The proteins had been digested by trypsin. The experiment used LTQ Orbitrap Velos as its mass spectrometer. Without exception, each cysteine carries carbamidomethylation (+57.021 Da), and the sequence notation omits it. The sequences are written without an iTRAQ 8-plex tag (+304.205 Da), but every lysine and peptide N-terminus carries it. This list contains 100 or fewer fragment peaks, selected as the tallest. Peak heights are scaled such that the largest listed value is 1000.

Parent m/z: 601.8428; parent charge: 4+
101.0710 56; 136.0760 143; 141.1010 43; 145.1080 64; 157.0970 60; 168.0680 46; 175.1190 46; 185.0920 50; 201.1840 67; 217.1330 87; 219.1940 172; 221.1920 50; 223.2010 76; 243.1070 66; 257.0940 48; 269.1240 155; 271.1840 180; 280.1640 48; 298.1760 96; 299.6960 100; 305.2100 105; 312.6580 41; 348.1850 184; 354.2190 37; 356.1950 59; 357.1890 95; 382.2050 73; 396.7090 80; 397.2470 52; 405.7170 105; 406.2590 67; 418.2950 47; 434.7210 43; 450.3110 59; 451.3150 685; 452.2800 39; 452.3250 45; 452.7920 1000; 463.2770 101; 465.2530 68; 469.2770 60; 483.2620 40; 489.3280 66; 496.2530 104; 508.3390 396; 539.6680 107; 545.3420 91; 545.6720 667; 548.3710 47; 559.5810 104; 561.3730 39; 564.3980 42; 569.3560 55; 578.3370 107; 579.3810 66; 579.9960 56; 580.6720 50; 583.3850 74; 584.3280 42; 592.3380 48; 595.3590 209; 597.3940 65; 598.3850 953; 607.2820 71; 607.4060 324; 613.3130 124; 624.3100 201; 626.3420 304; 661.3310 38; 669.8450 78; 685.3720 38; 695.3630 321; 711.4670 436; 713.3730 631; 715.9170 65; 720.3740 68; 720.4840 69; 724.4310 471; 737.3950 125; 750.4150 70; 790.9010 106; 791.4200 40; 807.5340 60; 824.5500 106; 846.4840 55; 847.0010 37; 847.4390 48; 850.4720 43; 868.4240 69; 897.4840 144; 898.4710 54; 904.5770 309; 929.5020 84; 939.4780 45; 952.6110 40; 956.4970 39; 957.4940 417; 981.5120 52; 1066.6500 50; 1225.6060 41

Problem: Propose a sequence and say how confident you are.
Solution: TGYSPFPGNINQLLFK, confident

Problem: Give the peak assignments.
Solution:
y(2) 598.3850
y(1) 451.3150
b(4) 713.3730
y(10)²⁺ 724.4310
y(3) 711.4670
b(6) 957.4940
b(4)-H2O 695.3630
b(3) 626.3420
internal PGNINQ 624.3100
internal PGN 269.1240
Imm-Y 136.0760
y(4) 824.5500
whole tag 305.2100
b(2) 463.2770
y(2)²⁺ 299.6960
a(6) 929.5020
internal PGNI 382.2050
b(1) 406.2590
y(10)-NH3²⁺ 715.9170
y(4)-NH3 807.5340
internal INQL 469.2770
Imm-Q 101.0710
y(12)²⁺ 846.4840
y(6) 1066.6500
b(6)-H2O 939.4780
b(9) 1225.6060
y(5) 952.6110

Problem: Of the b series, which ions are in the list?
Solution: b1, b2, b3, b4, b6 and b9.